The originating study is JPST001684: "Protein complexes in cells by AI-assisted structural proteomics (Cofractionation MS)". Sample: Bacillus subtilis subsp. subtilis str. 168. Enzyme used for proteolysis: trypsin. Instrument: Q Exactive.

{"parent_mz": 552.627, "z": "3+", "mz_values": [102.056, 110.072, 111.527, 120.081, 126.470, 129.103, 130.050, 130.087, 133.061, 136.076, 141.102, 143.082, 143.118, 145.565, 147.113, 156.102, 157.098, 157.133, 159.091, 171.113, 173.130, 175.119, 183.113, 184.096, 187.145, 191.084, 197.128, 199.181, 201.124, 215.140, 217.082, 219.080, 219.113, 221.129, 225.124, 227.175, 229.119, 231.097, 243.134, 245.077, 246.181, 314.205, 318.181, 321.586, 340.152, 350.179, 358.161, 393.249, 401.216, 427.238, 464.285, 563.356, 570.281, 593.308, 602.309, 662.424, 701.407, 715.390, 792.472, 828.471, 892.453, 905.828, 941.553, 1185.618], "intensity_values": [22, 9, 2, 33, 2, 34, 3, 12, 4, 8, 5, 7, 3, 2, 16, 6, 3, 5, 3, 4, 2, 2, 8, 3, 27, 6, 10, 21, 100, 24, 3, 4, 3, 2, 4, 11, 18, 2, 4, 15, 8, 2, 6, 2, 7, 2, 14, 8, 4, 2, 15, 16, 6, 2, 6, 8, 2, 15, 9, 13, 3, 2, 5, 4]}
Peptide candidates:
1) DIEIDELIINHGFK - 99%
Modified residues: none | Elemental formula: C75H118N18O24 | Theoretical neutral mass: 1654.8566 Da | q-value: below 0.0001
Annotation: 102.056 = immonium E | 110.072 = immonium H | 120.081 = immonium F | 129.103 = y1-H2O | 130.087 = y1-NH3 | 147.113 = y1 | 199.181 = internal-LI-CO | 201.124 = a2 | 215.140 = internal-IE-CO | 217.082 = internal-DE-CO | 225.124 = internal-IE-H2O | 227.175 = internal-LI | 229.119 = b2 | 243.134 = internal-IE | 245.077 = internal-DE | 340.152 = b3-H2O | 358.161 = b3 | 593.308 = y10^2+ | 602.309 = y5 | 715.390 = y6 | 828.471 = y7 | 941.553 = y8 | 1185.618 = y10